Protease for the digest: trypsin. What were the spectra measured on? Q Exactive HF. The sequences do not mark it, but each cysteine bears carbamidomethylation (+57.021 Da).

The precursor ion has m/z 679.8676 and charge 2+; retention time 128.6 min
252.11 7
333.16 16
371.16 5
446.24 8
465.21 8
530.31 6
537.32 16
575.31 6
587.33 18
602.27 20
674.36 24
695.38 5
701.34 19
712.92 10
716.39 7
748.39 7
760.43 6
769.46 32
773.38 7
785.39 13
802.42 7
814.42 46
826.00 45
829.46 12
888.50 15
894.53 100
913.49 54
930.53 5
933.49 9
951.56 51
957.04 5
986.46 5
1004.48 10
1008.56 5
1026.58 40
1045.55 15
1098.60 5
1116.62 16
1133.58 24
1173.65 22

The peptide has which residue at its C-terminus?
K, lysine.

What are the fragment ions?
y4	465.21
y5	602.27
y6	701.34
y7	814.42
y8	913.49
y9	1026.58
y10	1173.65
y10++	587.33
b3	333.16
b4	446.24

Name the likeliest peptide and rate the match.
NAFLVLVHCASK - very strong, 99%

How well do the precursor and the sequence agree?
Error in ppm: +2.2 (calculated m/z 679.8661).

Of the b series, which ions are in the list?
b3 and b4.

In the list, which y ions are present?
y4, y5, y6, y7, y8, y9 and y10.